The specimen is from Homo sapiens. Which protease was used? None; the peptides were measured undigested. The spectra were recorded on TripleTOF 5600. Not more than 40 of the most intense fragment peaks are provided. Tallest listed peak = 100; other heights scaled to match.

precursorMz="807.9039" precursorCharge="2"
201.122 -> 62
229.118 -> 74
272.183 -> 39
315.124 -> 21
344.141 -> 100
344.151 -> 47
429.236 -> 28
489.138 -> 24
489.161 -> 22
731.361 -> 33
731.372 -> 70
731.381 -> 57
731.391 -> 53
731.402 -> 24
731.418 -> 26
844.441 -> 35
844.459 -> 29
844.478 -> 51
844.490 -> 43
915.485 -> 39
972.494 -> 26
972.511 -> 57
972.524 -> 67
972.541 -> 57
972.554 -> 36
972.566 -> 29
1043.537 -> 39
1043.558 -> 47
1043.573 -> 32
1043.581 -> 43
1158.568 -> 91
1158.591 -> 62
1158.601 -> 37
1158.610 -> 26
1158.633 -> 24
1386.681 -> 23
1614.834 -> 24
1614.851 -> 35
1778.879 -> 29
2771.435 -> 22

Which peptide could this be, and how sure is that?
VEDIDAGAIGQRLSNG
Confidence in the match: 0.99

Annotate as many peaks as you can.
a2	201.12
b2	229.12
b3	344.14
y7	731.38
y8	844.46
y9	915.49
y10	972.52
y11	1043.56
y12	1158.59
y14	1386.68